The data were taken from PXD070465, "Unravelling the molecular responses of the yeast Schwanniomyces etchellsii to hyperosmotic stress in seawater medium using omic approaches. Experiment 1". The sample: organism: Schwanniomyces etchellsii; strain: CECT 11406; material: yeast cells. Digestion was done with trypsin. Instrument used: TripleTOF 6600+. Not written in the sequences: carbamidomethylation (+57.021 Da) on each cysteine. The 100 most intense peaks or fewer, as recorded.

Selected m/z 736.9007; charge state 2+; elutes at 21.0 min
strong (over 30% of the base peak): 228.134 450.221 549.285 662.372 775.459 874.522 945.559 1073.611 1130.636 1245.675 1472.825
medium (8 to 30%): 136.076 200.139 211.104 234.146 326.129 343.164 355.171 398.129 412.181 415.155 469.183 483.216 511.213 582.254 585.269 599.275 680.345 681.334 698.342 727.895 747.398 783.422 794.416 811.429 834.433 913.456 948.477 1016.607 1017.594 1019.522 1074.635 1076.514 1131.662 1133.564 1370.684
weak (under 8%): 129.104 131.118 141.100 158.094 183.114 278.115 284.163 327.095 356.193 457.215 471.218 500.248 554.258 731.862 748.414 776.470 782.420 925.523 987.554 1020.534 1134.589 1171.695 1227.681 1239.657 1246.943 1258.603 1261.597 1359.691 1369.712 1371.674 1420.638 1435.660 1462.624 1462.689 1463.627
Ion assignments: y2 +SK = 234.146; y4 +SE = 450.221; y5 +V = 549.285; y6 +L = 662.372; y7 +I = 775.459; y8 +V = 874.522; y9 +A = 945.559; y10 +A = 1016.607; y11 +G = 1073.611; y12 +G = 1130.636; y13 +D = 1245.675; y14 +N = 1359.691; b2 +LN = 228.134; b3 +D = 343.164; b7 = 599.275; b8 +V = 698.342; b9 +I = 811.429; b13 = 1239.657; y13-H2O = 1227.681; b2-NH3 = 211.104; b3-NH3 = 326.129; b6-NH3 = 511.213; b7-NH3 = 582.254; b8-H2O = 680.345; b8-NH3 = 681.334; b9-NH3 = 794.416; a2 = 200.139; precursor-H2O^2 = 727.895
Sequence: LNDGGAAVILVSESK
Estimated confidence: high, 99%
Also possible: -
Chemical formula: C63H109N17O23
Calculated monoisotopic mass: 1471.7882 Da
Explained intensity: 62%
Backbone bonds with an ion: 12 of 14
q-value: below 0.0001
Neutral mass: 1471.787 Da
Stretches of unproven order: S12-E13, S14-K15